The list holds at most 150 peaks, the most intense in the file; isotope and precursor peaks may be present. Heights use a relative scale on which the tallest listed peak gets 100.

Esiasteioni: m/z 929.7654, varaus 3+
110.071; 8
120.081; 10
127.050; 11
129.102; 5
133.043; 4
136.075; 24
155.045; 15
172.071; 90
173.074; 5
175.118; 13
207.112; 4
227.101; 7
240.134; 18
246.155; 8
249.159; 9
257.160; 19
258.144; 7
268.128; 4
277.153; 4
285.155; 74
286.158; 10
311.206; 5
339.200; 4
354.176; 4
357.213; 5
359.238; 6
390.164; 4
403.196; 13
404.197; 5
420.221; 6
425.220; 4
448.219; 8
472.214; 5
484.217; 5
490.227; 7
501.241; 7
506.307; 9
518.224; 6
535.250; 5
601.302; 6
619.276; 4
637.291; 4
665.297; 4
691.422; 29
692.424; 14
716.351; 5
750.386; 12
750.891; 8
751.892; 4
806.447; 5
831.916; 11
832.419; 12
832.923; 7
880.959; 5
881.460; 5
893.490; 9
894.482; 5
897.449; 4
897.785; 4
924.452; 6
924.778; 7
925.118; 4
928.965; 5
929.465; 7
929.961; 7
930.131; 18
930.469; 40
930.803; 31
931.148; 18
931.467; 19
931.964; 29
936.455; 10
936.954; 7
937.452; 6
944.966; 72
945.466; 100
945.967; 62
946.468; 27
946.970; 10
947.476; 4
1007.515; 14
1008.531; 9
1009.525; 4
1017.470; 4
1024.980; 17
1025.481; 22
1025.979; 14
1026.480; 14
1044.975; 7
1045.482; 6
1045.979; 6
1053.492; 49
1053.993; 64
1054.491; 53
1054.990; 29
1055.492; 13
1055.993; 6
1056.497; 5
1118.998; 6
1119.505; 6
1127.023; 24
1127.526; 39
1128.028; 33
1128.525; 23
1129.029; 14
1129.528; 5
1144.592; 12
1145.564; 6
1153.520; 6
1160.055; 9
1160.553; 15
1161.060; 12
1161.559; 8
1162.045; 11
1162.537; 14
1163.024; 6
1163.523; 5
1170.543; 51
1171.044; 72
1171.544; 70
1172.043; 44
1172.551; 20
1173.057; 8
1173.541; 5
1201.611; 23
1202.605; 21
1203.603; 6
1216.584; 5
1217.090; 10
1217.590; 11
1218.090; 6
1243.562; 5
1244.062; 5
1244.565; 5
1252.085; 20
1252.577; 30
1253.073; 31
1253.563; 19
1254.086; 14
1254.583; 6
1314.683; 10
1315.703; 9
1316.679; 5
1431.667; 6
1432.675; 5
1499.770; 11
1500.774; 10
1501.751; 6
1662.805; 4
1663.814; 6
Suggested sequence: GNLYSFGC(+57.02)PEYGQLGHNSDGKFIAR
Assignment confidence: confident, 99%
Modified residues: carbamidomethylation on C8 | Calculated mass: 2786.2871 Da | Precursor error: -4.6 ppm | Bonds covered: 20 of 24 | Species: Homo sapiens
Peak labels:
ion	m/z
H immonium	110.07
F immonium	120.08
C(cam) immonium	133.04
Y immonium	136.08
b2-NH3	155.05
b2	172.07
b2 isotope	173.07
y1	175.12
internal PE	227.10
y2	246.16
internal LY-CO	249.16
a3	257.16
b3-NH3	268.13
internal LY	277.15
b3	285.16
b3 isotope	286.16
y3	359.24
internal PEY	390.16
a4	420.22
b4	448.22
y4	506.31
b5-NH3	518.22
b5	535.25
y11++	601.30
b6-NH3	665.30
y6	691.42
y6 isotope	692.42
y14++	750.39
y14++ isotope	750.89
y7	806.45
y15++	831.92
y15++ isotope	832.42
y15++ 2nd isotope	832.92
y8	893.49
y17-NH3++	936.46
y17-NH3++ isotope	936.95
y17-NH3++ 2nd isotope	937.45
y17++	944.97
y17++ isotope	945.47
y17++ 2nd isotope	945.97
y17++ 3rd isotope	946.47
y9	1007.52
y18++	1024.98
y18++ isotope	1025.48
y18++ 2nd isotope	1025.98
y18++ 3rd isotope	1026.48
y19-NH3++	1044.98
y19-NH3++ isotope	1045.48
y19-NH3++ 2nd isotope	1045.98
y19++	1053.49
y19++ isotope	1053.99
y19++ 2nd isotope	1054.49
y19++ 3rd isotope	1054.99
y20++	1127.02
y20++ isotope	1127.53
y20++ 2nd isotope	1128.03
y20++ 3rd isotope	1128.53
y10	1144.59
y21-NH3++	1162.05
y21-NH3++ isotope	1162.54
y21++	1170.54
y21++ isotope	1171.04
y21++ 2nd isotope	1171.54
y21++ 3rd isotope	1172.04
y11	1201.61
y11 isotope	1202.61
y11 2nd isotope	1203.60
y22-NH3++	1243.56
y22-NH3++ isotope	1244.06
y22-NH3++ 2nd isotope	1244.57
y22++	1252.09
y22++ isotope	1252.58
y22++ 2nd isotope	1253.07
y12	1314.68
y14	1499.77
y14 isotope	1500.77
y15	1662.81
y15 isotope	1663.81
Probable co-eluting peptide: VGTVIGSNKLEQMPSKEDAIEHFMK [z=3] - b3 258.14, b4 357.21, y3 425.22, y9 1119.51

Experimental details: The sample was taken from Homo sapiens. Experimental condition: extract: whole proteome; method: triplex SILAC (light/medium/heavy), basic reversed-phase fractionation, Q Exactive; silac mix: light lenalidomide 1 uM, medium lenalidomide 10 uM, heavy DMSO; fraction: 12. Proteolysis: trypsin. Precursor fragmentation: HCD.